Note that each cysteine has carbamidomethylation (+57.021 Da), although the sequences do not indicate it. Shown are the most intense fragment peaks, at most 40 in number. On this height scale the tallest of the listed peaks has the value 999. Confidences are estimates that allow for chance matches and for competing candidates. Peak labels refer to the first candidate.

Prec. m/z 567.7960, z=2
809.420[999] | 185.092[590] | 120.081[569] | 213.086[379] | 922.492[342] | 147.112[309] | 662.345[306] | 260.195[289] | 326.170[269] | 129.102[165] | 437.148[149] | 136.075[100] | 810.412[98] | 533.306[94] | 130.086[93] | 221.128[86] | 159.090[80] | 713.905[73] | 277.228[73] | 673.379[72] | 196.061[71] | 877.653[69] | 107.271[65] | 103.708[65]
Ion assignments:
147.112	y1 +K
260.195	y2 +L
533.306	y4 +CI
662.345	y5 +E
809.420	y6 +F
922.492	y7 +L
213.086	b2 +DP
326.170	b3 +L
129.102	y1-H2O
130.086	y1-NH3
185.092	a2
437.148	internal FEC
120.081	imm F
Top hit: DPLFECILK
Match probability: 0.99
Molecular formula: C52H83N11O15S
Calculated monoisotopic mass: 1133.5791 Da
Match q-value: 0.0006
Protein match: DOCK family protein (zizB, Q54CA8)
Residues the ladder does not order: D1-P2, C6-I7

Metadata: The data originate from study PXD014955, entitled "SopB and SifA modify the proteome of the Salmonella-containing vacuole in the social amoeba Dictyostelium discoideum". The study's record names Dictyostelium discoideum and Salmonella enterica subsp. enterica serovar Typhimurium str. 14028S. Sample conditions: fraction: gel slice 2. Protease for the digest: trypsin. Mass spectrometer: Q Exactive. Fragmentation method: HCD.